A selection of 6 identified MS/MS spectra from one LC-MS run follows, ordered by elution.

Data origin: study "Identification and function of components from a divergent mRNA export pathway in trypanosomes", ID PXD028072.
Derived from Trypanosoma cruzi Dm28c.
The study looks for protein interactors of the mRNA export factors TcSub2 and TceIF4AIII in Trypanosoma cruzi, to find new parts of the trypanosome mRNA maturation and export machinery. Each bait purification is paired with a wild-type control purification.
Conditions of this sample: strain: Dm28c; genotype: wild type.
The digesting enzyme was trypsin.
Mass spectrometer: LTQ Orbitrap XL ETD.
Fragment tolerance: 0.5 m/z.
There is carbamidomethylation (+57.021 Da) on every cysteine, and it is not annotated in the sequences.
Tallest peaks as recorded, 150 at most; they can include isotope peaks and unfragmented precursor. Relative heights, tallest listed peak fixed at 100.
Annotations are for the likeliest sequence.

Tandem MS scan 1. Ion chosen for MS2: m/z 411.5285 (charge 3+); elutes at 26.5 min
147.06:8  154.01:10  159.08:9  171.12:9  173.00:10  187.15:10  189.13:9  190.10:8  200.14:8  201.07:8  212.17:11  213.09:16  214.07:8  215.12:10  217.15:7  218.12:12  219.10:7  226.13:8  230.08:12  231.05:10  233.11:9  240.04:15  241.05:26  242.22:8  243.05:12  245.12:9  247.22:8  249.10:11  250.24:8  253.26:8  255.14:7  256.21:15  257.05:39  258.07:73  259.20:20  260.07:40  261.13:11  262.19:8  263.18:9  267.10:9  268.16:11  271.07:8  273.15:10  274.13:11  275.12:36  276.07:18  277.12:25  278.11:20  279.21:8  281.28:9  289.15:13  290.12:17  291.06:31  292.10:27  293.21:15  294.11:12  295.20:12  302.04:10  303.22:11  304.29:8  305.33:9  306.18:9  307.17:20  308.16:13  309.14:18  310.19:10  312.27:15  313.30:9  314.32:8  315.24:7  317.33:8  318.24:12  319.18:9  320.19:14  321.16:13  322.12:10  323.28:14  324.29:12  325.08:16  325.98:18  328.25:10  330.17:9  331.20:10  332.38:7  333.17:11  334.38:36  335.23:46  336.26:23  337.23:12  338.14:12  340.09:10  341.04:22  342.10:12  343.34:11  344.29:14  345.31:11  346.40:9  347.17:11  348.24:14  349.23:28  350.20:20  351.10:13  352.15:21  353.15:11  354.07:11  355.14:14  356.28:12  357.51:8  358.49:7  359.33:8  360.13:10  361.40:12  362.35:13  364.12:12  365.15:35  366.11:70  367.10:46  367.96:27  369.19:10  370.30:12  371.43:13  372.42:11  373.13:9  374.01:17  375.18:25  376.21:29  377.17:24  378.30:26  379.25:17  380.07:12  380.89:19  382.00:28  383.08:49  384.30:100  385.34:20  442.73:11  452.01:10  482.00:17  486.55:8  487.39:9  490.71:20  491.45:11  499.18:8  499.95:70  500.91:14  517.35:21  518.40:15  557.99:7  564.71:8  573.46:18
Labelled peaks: 147.06 y_1, 159.08 imm W, 200.14 y_2-H2O, 217.15 b_2-H2O, 218.12 y_2, 331.20 y_3, 499.95 y_8²⁺, 517.35 y_4
Candidate peptides:
- SM[+15.9949]DHTQWLAK 0.90
Modified residues: oxidation on M2 | Error: -1.5 ppm | Order not fixed by the main ion series: S1-M2, D3-Q6

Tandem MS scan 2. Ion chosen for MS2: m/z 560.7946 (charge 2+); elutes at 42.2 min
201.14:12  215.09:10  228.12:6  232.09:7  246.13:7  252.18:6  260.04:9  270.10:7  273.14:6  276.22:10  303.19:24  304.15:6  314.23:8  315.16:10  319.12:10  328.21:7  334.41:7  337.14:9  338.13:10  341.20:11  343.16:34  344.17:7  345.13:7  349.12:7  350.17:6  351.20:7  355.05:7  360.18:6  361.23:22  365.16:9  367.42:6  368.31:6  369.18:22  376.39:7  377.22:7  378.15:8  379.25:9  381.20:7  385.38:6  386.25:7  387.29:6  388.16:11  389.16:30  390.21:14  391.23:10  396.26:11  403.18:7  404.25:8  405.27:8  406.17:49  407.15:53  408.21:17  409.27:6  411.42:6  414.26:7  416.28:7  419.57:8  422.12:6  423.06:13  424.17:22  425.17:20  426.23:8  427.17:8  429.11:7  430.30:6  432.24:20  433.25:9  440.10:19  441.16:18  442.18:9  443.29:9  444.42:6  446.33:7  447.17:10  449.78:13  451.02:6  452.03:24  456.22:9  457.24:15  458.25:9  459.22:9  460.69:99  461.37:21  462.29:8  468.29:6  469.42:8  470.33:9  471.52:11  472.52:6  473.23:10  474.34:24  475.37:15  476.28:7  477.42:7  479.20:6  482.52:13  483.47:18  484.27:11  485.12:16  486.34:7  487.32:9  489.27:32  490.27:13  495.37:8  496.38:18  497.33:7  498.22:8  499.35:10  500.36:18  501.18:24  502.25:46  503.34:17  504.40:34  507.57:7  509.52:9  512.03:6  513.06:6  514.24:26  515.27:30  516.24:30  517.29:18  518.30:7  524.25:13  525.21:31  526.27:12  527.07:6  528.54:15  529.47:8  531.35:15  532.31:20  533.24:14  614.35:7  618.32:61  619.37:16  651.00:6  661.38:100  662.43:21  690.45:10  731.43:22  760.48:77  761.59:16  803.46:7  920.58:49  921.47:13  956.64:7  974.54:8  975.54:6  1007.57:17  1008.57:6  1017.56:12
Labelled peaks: 201.14 b_2, 246.13 y_2, 303.19 y_3, 343.16 b_3-H2O, 361.23 b_3, 432.24 a_4, 460.69 y_8²⁺, 489.27 y_4, 490.27 y_4 iso1, 504.40 y_9²⁺, 614.35 b_6-H2O, 661.38 y_6, 662.43 y_6 iso1, 760.48 y_7, 761.59 y_7 iso1, 920.58 y_8, 921.47 y_8 iso1, 974.54 b_9, 975.54 b_9 iso1, 1007.57 y_9, 1008.57 y_9 iso1
Candidate peptides:
- LSCVTAWGVK 0.99
Modified residues: only the fixed ones | Error: -0.0 ppm | Order not fixed by the main ion series: T5-A6

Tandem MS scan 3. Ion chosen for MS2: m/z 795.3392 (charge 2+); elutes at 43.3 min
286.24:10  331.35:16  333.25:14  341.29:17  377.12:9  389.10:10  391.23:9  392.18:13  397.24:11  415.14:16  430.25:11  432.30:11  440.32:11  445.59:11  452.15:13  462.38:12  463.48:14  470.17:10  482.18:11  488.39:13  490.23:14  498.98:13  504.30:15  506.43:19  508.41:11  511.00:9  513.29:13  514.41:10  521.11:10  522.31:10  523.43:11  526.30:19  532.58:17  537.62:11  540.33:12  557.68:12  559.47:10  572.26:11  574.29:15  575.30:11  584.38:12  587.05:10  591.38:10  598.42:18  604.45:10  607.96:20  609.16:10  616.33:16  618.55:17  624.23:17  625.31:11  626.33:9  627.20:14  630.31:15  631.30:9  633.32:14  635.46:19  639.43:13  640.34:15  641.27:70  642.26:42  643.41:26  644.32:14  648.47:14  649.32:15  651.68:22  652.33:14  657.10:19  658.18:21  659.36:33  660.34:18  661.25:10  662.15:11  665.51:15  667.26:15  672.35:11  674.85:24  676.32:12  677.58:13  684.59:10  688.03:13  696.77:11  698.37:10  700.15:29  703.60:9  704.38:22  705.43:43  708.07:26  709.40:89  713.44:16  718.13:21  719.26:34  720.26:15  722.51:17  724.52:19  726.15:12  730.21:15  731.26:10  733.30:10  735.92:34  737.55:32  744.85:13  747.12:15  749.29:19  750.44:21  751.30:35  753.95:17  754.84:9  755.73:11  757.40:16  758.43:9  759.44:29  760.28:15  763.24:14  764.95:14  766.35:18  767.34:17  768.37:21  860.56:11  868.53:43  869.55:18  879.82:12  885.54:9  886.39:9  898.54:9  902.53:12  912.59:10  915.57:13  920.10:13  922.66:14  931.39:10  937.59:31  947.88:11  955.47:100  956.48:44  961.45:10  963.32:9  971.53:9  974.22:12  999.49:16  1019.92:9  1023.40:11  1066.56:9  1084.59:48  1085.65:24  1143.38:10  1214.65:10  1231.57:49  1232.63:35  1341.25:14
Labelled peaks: 333.25 y_3, 341.29 b_4-H2O, 462.38 y_4, 488.39 b_5-H2O, 591.38 y_5, 635.46 b_6, 704.38 b_7-H2O, 705.43 y_6, 709.40 y_12²⁺, 868.53 y_7, 869.55 y_7 iso1, 885.54 b_8, 955.47 y_8, 956.48 y_8 iso1, 999.49 b_9, 1084.59 y_9, 1085.65 y_9 iso1, 1231.57 y_10, 1232.63 y_10 iso1
Candidate peptides:
- DGSVFESYNEETGR 0.99
Modified residues: none | Error: -0.2 ppm | Protein: Nucleoporin (TCDM_01956, V5DP62) | Organism: Trypanosoma cruzi | Order not fixed by the main ion series: D1-G2, S3-V4, T12-R14

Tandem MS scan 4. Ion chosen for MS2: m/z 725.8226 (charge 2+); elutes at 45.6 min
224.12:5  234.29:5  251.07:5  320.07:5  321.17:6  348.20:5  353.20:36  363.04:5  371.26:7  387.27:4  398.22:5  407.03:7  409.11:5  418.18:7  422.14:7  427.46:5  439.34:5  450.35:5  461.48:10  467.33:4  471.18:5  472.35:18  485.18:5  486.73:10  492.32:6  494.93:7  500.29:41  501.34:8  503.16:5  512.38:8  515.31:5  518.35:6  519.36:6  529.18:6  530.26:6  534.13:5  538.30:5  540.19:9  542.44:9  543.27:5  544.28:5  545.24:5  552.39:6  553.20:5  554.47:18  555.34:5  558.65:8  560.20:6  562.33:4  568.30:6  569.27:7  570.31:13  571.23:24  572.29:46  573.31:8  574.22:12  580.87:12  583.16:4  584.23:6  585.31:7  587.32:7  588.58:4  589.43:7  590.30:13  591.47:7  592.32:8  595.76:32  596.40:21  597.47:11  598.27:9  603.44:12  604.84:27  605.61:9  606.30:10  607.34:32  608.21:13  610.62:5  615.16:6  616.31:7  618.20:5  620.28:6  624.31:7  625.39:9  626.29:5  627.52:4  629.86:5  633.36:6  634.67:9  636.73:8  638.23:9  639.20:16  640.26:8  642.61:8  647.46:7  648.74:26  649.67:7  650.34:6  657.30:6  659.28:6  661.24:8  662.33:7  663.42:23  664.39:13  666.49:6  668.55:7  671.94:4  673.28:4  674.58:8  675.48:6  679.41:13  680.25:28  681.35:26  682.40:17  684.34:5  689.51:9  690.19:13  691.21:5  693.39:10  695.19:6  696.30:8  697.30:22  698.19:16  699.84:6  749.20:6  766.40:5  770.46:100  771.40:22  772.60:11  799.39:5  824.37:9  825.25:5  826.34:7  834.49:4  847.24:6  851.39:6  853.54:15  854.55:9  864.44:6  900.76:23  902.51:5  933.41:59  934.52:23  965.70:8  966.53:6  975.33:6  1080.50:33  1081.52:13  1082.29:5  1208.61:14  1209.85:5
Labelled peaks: 234.29 y_2, 353.20 b_3-H2O, 371.26 b_3, 492.32 y_4, 500.29 b_4-H2O, 518.35 b_4, 590.30 y_5-NH3, 591.47 y_5-NH3 iso1, 595.76 y_9-H2O²⁺, 604.84 y_9²⁺, 607.34 y_5, 608.21 y_5 iso1, 663.42 b_5-H2O, 664.39 b_5-H2O iso1, 770.46 y_6, 771.40 y_6 iso1, 933.41 y_7, 934.52 y_7 iso1, 1080.50 y_8, 1081.52 y_8 iso1, 1208.61 y_9
Candidate peptides:
- EIQFYYDEESK 0.99
Modified residues: none | Error: +0.5 ppm | Protein: Aminotransferase class IV (TCDM_04704, V5B0F3) | Organism: Trypanosoma cruzi | Order not fixed by the main ion series: E1-I2, S10-K11

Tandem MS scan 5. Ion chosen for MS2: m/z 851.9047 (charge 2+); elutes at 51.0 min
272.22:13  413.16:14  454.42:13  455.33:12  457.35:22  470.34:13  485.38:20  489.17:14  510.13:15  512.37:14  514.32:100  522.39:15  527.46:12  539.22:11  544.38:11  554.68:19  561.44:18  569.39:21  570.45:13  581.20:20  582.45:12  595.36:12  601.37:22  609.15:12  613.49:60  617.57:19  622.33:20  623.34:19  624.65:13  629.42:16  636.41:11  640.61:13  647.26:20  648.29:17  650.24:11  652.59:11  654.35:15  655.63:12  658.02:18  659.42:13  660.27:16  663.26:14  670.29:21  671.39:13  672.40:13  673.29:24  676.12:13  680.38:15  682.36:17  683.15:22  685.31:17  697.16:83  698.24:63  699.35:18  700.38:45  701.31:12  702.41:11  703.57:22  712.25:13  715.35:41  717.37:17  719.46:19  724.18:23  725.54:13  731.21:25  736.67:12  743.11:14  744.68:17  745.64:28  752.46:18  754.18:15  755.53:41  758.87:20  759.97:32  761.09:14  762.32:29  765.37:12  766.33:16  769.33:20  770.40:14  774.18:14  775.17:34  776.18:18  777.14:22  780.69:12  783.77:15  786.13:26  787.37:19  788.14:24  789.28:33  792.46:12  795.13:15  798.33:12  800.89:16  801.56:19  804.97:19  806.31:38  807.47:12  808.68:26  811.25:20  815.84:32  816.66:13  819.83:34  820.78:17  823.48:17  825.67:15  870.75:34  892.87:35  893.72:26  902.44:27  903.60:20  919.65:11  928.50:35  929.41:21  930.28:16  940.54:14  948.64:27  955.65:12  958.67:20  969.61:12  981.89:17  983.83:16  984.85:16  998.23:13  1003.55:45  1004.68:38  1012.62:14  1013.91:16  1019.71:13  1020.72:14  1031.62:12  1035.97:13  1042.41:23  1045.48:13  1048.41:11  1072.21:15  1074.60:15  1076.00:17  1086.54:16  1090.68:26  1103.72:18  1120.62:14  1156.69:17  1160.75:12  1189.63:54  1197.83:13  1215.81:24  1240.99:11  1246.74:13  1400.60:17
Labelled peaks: 457.35 y_3, 470.34 b_5-H2O, 514.32 y_4, 601.37 b_6, 613.49 y_5, 682.36 b_7-H2O, 700.38 b_7, 701.31 b_7 iso1, 715.35 y_13²⁺, 755.53 y_7, 801.56 b_8, 902.44 y_8, 948.64 b_9, 1003.55 y_9, 1019.71 b_10, 1090.68 b_11, 1189.63 b_12, 1215.81 y_11, 1246.74 b_13
Candidate peptides:
- DASDVLVTM[+15.9949]AAVGYM[+15.9949]K 0.99
Modified residues: oxidation on M9 and oxidation on M15 | Error: -0.3 ppm | Protein: Glycosomal membrane protein (TCDM_14211, V5BEE7) | Organism: Trypanosoma cruzi | Order not fixed by the main ion series: D1-S3, D4-V5, Y14-K16

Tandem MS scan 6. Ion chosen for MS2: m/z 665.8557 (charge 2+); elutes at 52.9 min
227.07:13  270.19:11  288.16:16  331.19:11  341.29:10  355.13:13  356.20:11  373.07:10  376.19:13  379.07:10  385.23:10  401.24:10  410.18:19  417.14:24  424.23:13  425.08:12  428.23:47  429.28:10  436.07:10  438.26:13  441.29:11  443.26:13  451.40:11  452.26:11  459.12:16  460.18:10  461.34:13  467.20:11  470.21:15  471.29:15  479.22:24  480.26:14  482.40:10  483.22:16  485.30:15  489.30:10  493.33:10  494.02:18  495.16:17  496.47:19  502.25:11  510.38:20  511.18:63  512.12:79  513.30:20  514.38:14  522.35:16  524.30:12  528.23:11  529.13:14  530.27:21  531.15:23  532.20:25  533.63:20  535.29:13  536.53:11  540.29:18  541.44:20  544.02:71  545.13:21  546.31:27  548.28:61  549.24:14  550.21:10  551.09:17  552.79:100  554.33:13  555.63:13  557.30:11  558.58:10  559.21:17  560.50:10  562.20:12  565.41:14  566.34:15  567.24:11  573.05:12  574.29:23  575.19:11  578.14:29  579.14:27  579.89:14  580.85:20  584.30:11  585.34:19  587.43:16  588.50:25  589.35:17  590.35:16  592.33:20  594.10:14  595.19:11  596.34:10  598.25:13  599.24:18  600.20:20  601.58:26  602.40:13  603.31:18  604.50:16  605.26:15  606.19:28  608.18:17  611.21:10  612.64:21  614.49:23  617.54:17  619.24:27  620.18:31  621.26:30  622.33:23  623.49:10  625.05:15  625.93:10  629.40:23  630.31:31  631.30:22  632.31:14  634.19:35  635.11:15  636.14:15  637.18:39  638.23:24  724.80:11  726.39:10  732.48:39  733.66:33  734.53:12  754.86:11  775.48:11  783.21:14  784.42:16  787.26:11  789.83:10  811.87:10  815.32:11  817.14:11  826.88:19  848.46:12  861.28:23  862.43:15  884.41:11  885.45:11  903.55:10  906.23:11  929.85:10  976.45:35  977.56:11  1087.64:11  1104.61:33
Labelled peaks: 227.07 b_2, 288.16 y_2, 355.13 b_3, 417.14 y_3, 452.26 b_4-H2O, 470.21 b_4, 548.28 y_4, 549.24 y_4 iso1, 552.79 y_9²⁺, 599.24 b_5, 732.48 y_6, 976.45 y_8, 977.56 y_8 iso1, 1104.61 y_9
Candidate peptides:
- LIQDEALMELR 0.99
Modified residues: none | Error: +0.5 ppm | Protein: Kinesin-like protein (TCDM_02185, V5B6Q5) | Organism: Trypanosoma cruzi | Order not fixed by the main ion series: A6-L7, L10-R11